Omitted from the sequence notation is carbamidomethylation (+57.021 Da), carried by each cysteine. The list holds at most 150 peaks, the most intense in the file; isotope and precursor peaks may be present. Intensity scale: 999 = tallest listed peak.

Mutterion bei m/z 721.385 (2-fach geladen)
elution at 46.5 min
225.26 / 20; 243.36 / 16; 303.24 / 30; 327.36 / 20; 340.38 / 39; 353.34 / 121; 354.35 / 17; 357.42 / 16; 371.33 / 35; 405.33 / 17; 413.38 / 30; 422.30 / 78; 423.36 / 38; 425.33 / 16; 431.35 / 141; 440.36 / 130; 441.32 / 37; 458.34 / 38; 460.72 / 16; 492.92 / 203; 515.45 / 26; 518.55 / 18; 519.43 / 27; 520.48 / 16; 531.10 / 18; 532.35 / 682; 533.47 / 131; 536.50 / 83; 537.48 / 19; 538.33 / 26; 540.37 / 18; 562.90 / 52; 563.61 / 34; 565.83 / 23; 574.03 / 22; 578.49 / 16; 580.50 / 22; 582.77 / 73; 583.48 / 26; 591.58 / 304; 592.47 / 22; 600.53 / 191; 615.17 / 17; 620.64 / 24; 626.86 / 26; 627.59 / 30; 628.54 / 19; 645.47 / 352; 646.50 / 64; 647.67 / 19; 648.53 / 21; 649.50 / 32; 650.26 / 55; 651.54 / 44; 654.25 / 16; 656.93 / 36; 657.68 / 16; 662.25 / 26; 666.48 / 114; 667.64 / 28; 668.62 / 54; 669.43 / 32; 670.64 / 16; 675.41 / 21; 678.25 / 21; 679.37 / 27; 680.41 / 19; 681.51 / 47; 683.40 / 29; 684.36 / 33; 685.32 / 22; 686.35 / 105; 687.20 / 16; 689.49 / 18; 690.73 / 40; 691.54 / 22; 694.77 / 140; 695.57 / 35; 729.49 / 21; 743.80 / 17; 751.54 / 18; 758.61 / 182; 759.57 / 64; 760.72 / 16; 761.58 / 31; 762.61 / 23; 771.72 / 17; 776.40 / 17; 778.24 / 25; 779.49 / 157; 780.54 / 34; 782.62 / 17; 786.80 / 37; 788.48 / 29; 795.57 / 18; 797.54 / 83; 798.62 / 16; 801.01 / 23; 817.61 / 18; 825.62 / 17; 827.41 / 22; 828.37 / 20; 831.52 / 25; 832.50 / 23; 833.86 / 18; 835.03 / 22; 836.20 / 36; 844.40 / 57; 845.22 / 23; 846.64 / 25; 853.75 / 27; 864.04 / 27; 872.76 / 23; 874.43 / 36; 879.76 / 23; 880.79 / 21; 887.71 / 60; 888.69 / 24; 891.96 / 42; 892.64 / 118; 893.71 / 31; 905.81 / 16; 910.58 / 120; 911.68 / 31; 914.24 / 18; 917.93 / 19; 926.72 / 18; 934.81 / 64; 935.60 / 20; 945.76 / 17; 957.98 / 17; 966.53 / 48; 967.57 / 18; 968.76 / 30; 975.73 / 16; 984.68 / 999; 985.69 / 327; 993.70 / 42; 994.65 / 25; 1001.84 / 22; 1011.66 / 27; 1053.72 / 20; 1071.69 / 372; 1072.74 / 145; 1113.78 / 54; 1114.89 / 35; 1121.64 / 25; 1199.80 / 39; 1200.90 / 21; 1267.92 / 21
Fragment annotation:
mz,ion
225.26,b2-H2O
303.24,y2
353.34,b3-H2O
371.33,b3
431.35,y3
440.36,b4-H2O
458.34,b4
492.92,y8++
532.35,y4
533.47,y4 iso1
536.50,y9++
538.33,b5-NH3
591.58,y10-H2O++
600.53,y10++
645.47,y5
646.50,y5 iso1
666.48,b6-H2O
667.64,b6-H2O iso1
684.36,b6
758.61,y6
759.57,y6 iso1
779.49,b7-H2O
797.54,b7
798.62,b7 iso1
892.64,b8-H2O
893.71,b8-H2O iso1
910.58,b8
911.68,b8 iso1
984.68,y8
985.69,y8 iso1
993.70,b9-H2O
1011.66,b9
1053.72,y9-H2O
1071.69,y9
1072.74,y9 iso1
1121.64,b10-H2O
1199.80,y10
1200.90,y10 iso1
Putative peptide: EIQSPELLTQQR
Assignment confidence: near certain, 99%
Elemental formula: C61H104N18O22
Theoretical neutral mass: 1440.7573 Da
Explained intensity: 63%
Backbone bonds with an ion: 8 of 11
Source protein: Radial spoke head 14 homolog (RSPH14, A0A8V1ADH4)
Residues: 34-45
Taxon: Gallus gallus
Observed mass: 1440.755 Da
Order not fixed by the main ion series: E1-I2, P5-E6, Q11-R12

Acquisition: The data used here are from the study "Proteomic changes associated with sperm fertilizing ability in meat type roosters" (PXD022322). Origin (species): Gallus gallus. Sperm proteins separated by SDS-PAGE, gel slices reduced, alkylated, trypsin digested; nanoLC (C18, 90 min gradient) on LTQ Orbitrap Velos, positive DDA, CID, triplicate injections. Recorded for this sample: material: spermatozoa. Protease: trypsin. Note that the instrument was LTQ Orbitrap Velos. MS2 resolution: low (0.5 m/z tolerance).